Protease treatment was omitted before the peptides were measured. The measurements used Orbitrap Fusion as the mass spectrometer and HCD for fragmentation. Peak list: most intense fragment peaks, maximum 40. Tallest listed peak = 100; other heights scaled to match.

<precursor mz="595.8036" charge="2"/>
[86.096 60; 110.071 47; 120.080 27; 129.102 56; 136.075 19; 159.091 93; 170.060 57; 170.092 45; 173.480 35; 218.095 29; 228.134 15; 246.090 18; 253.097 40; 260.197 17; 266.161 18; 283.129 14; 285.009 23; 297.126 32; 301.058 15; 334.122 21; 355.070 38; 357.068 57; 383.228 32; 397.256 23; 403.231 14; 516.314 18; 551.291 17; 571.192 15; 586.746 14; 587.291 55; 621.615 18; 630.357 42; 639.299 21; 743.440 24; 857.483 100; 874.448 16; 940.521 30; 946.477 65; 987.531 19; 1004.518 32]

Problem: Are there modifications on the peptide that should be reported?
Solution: Yes. Modification entry: oxidation on M2.

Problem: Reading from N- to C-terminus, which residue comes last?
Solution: It is valine (V).

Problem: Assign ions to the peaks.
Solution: 403.231 is y3 +REV, 516.314 is y4 +L, 630.357 is y5 +N, 743.440 is y6 +I, 857.483 is y7 +N, 1004.518 is y8 +M(+15.99), 334.122 is b2 +WM(+15.99), 940.521 is y8-64, 587.291 is precursor-17(2+), 86.096 is L/I immonium, 159.091 is W immonium

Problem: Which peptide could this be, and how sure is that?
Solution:
- WM(+15.99)NINLREV, 0.99

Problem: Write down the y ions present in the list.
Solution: y3, y4, y5, y6, y7 and y8.

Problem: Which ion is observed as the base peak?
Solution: The annotation at m/z 857.483 is y7, which stands for the last 7 residues (NINLREV), charge 1+.